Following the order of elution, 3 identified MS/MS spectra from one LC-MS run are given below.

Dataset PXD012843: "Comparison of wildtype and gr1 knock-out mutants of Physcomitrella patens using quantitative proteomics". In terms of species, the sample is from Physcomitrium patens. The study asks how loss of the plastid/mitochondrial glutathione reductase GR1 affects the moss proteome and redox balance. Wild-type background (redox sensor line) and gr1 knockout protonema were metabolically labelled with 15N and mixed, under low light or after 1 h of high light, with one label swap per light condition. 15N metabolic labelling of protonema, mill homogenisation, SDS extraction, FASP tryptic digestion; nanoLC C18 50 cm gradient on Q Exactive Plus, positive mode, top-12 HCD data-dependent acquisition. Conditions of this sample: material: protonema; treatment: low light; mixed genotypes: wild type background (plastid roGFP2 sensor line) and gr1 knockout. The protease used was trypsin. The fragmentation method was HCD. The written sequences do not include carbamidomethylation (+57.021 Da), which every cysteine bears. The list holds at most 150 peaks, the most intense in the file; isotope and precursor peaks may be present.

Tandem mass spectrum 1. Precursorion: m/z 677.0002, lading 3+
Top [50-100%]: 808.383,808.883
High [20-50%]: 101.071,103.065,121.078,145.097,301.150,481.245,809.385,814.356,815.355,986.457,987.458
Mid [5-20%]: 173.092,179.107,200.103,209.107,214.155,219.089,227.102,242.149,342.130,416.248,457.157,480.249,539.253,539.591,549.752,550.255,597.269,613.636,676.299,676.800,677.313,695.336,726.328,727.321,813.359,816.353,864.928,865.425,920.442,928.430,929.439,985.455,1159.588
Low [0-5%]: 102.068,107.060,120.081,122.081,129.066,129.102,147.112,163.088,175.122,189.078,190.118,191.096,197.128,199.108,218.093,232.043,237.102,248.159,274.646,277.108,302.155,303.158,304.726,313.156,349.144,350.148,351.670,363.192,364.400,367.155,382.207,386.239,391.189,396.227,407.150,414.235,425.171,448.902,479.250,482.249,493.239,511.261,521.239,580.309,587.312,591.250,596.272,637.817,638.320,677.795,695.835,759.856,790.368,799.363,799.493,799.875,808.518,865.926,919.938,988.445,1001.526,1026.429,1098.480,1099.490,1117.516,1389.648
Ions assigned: Q immonium = 101.07, y(1)-18 = 129.10, a(2) = 145.10, y(1) = 147.11, b(2) = 173.09, y(2) = 248.16, b(3) = 301.15, b(3) 13C = 302.16, internal PED = 342.13, a(4) = 386.24, b(4)-18 = 396.23, b(4) = 414.24, y(4) = 416.25, internal PEDD = 457.16, y(11)^2 = 580.31, y(12)^2 = 637.82, y(13)^2 = 695.34, y(13)^2 13C = 695.84, y(14)^2 = 759.86, y(15)-18^2 = 799.36, y(7) = 799.49, y(15)-17^2 = 799.88, y(15)^2 = 808.38, y(15)^2 13C = 808.88, y(15)^2 13C2 = 809.39, y(16)^2 = 864.93, y(16)^2 13C = 865.43, y(16)^2 13C2 = 865.93, y(17)-18^2 = 919.94, y(17)-17^2 = 920.44, y(9) = 1001.53, b(11)-17 = 1098.48, b(11)-17 13C = 1099.49, y(11) = 1159.59, y(13) = 1389.65
Peptide: TAQLPEDDGTSDVQRPATK
Match confidence: very high, 99%

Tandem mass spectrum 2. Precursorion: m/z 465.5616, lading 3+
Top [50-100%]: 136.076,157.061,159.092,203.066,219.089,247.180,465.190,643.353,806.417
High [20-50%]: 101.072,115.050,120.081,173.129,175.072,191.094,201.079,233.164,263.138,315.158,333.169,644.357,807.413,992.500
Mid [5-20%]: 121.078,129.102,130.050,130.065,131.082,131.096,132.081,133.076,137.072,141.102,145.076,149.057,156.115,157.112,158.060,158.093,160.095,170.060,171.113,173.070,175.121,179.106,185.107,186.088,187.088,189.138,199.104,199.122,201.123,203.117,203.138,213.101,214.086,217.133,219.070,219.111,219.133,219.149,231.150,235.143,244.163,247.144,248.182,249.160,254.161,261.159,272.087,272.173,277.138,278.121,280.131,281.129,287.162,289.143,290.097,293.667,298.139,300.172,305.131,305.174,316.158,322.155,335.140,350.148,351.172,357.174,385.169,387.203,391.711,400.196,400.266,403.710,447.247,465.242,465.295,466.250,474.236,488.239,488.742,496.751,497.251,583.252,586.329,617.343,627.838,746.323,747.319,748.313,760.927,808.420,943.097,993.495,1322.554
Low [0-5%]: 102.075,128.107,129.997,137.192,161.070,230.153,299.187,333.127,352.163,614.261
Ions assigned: y(1)-18 = 129.10, Y immonium = 136.08, W immonium = 159.09, W immonium 13C = 160.10, a(2) = 175.07, b(2) = 203.07, y(2) = 244.16, b(3)-18 = 272.09, b(3) = 290.10, y(5)^2 = 293.67, b(4)-18 = 385.17, internal SIW = 387.20, internal GADR = 400.20, y(3) = 400.27, y(7)^2 = 403.71, y(8)-17^2 = 488.24, y(8)-17^2 13C = 488.74, y(8)^2 = 496.75, y(8)^2 13C = 497.25, y(5) = 586.33, y(6) = 643.35, y(6) 13C = 644.36, y(7) = 806.42, y(7) 13C = 807.41, y(7) 13C2 = 808.42, y(8) = 992.50, y(8) 13C = 993.50
Peptide: SDSIWYGADRPK
Match confidence: very high, 99%

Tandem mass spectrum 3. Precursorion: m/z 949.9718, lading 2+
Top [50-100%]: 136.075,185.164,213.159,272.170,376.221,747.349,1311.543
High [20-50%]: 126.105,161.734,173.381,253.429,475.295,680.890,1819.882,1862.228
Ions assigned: Y immonium = 136.08, a(2) = 185.16, b(2) = 213.16, y(2) = 272.17, b(3) = 376.22, b(4) = 475.30
Peptide: LVYVIANNEM(ox)DYSVPR
Match confidence: high, 90%